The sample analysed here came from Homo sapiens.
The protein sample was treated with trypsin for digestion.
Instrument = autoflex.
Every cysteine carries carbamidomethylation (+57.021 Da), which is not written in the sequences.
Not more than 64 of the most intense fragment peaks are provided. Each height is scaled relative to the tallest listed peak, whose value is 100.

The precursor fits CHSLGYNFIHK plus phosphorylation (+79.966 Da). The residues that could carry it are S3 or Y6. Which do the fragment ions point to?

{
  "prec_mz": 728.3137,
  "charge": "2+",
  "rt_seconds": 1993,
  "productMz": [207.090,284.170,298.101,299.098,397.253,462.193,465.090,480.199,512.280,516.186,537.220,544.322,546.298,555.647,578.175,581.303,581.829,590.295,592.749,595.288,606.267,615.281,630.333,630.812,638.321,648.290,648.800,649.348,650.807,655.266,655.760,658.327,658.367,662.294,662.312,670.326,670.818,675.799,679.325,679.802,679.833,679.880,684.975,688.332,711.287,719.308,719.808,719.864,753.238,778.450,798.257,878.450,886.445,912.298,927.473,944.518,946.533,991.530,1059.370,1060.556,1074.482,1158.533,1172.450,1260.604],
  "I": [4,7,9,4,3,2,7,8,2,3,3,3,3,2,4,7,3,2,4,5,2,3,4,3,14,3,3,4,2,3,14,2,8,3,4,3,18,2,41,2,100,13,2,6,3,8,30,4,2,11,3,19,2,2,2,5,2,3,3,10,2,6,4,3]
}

Evidence: b3 at 465.090, b4 at 578.175 and y7 at 878.450. Fits S3. Does not fit Y6. Assigned site S3: CHS(ph)LGYNFIHK.

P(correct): 99%
Peak identities: y2 at 284.170; y3 at 397.253; y4 at 544.322; y5 at 658.367; y7 at 878.450; y8 at 991.530; y9 at 1158.533; y10²⁺ at 648.290; b2 at 298.101; b3 at 465.090; b4 at 578.175; b6 at 798.257; b7 at 912.298; b8 at 1059.370; b9 at 1172.450; b10²⁺ at 655.266; y9-H3PO4 at 1060.556; b4-H3PO4 at 480.199; b5-H3PO4 at 537.220; b9-H3PO4 at 1074.482; b10-H3PO4²⁺ at 606.267; precursor-H3PO4²⁺ at 679.325; precursor-H2O²⁺ at 719.308; precursor-NH3²⁺ at 719.808